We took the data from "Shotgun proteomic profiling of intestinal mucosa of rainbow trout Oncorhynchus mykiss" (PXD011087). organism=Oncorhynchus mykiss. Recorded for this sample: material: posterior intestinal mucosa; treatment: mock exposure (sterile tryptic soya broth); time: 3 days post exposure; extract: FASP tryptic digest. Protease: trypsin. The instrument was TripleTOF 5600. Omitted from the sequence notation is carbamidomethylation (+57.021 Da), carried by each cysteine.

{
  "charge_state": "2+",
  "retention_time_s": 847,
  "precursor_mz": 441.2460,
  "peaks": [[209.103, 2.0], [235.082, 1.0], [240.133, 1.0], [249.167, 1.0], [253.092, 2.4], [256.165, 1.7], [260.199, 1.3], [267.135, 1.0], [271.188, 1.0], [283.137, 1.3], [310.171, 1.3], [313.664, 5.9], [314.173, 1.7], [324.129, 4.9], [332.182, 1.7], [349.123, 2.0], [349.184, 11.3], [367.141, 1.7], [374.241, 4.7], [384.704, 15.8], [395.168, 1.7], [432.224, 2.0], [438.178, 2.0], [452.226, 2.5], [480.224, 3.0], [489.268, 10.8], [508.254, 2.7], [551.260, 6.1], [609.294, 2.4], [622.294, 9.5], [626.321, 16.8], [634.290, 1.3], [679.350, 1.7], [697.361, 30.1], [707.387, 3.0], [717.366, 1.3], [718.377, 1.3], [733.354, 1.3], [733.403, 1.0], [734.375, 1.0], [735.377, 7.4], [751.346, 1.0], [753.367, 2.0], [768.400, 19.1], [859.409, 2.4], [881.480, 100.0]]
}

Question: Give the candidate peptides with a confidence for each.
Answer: LAAHDNLK
P(correct): 0.99

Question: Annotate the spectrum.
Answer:
internal AH: 209.103
internal HD: 253.092
b3: 256.165
y2: 260.199
y5²⁺: 313.664
internal AHD: 324.129
y6²⁺: 349.184
y3: 374.241
y7²⁺: 384.704
internal AAHD: 395.168
y4: 489.268
b5: 508.254
y5-NH3: 609.294
b6: 622.294
y5: 626.321
y6-H2O: 679.350
y6: 697.361
a7: 707.387
b7-H2O: 717.366
b7: 735.377
y7: 768.400
prec: 881.480